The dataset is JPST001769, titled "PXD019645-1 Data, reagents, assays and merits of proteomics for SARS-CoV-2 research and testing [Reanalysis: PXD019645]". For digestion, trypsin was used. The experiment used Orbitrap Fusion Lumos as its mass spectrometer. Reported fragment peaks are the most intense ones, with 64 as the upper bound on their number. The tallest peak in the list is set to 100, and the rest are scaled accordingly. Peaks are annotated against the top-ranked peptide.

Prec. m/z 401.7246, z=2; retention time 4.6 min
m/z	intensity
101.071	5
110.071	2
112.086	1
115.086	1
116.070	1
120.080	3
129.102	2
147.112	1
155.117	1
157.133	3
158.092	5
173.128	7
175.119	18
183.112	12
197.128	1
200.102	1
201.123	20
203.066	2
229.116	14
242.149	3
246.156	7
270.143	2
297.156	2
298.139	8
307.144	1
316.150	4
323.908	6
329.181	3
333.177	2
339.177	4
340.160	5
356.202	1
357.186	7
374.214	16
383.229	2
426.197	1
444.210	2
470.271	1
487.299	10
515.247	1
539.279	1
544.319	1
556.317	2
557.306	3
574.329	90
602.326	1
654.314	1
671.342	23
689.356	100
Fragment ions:
  101.071 imm Q
  112.086 imm R-NH3
  158.092 y1-NH3
  175.119 y1
  200.102 int(QA)
  201.123 a2
  203.066 int(DS)
  229.116 b2
  242.149 int(LQ)
  246.156 y2
  298.139 b3-H2O
  316.150 b3
  329.181 int(SLQ)
  356.202 y3-H2O
  357.186 y3-NH3
  374.214 y3
  444.210 int(DSLQ)
  470.271 y4-NH3
  487.299 y4
  539.279 b5-H2O
  556.317 y5-H2O
  557.306 y5-NH3
  574.329 y5
  671.342 y6-H2O
  689.356 y6
Hits:
1. LDSLQAR (prob. 50%)
2. IDSLQAR (prob. 50%)
Observed mass: 801.435 Da